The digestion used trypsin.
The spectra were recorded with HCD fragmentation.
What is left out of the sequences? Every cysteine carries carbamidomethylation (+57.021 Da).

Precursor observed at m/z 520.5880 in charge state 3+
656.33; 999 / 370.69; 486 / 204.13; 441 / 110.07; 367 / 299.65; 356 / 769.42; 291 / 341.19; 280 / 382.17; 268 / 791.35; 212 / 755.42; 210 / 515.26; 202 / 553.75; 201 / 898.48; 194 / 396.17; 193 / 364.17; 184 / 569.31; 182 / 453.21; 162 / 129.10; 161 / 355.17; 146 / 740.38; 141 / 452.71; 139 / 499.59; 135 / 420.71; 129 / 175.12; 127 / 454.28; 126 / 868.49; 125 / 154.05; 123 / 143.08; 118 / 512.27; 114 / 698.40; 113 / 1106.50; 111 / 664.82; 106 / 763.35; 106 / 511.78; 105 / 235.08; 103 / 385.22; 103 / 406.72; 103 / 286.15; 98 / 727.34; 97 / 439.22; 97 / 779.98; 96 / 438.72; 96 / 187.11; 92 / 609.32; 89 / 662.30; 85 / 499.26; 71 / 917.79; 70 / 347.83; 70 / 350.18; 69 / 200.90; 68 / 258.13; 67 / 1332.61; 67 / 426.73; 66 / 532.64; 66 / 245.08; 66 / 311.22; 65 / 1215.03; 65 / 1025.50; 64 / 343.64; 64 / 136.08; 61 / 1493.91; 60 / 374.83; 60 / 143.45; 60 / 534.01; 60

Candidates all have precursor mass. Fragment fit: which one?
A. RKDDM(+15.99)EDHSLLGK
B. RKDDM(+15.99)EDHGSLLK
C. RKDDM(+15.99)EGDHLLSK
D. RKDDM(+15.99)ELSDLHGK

RKDDM(+15.99)ELSDLHGK, choice D.

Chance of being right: 99%
What each peak is: y6 (656.33) | y2 (204.13) | immonium H (110.07) | y7 (769.42) | y3 (341.19) | b6 (791.35) | b4 (515.26) | b9^2 (553.75) | y8 (898.48) | b6^2 (396.17) | y5 (569.31) | int. SDLH (453.21) | y1-H2O (129.10) | b7^2 (452.71) | y4 (454.28) | b9 (1106.50) | y7^2 (385.22) | b6-CH4SO (727.34) | y2-NH3 (187.11) | b5 (662.30) | p-CH4SO^3 (499.26) | b4^2 (258.13)